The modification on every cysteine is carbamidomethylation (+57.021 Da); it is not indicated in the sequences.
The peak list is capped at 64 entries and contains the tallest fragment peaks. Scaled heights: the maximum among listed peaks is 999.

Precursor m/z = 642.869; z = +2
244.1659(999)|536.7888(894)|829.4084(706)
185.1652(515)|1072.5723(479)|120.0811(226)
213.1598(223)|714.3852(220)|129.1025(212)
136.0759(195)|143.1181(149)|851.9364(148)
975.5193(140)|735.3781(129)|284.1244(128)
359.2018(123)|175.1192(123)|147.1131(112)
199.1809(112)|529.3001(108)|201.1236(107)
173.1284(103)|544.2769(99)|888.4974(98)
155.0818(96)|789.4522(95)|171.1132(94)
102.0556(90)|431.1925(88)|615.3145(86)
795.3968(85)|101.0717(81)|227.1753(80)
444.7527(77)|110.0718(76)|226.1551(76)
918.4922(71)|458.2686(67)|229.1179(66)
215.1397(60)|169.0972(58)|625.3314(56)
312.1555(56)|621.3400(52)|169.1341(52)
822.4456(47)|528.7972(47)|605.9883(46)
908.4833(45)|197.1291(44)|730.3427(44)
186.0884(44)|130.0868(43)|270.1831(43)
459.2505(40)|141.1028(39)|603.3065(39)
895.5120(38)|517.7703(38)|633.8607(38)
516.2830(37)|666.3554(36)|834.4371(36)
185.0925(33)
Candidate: IVPGQ(+0.98)FLAVDPK
Confidence: near certain
Elemental formula: C61H97N13O17; Calculated mass: 1283.7125 Da; Intensity explained: 60%; Bond coverage: 7 of 11; From protein: Splicing factor 3B subunit 3 (SF3B3, Q15393); Species: Homo sapiens
Peak identities: 120.0811 = imm F, 129.1025 = y1-H2O, 130.0868 = y1-NH3, 143.1181 = int. AV-CO, 147.1131 = y1, 155.0818 = int. PG, 169.1341 = int. VP-CO, 171.1132 = int. AV, 185.1652 = a2, 197.1291 = int. VP, 213.1598 = b2, 226.1551 = y2-H2O, 244.1659 = y2, 284.1244 = int. PGQ(+0.98), 312.1555 = int. VDP, 431.1925 = int. PGQ(+0.98)F, 529.3001 = y5, 536.7888 = y10(2+), 544.2769 = int. PGQ(+0.98)FL, 615.3145 = int. PGQ(+0.98)FLA, 625.3314 = b6-H2O, 633.8607 = precursor-H2O(2+), 789.4522 = y7, 918.4922 = y8, 975.5193 = y9, 1072.5723 = y10

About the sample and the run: Species: Homo sapiens. The sample: material: glioblastoma cell line cells. Peptides were fragmented with HCD.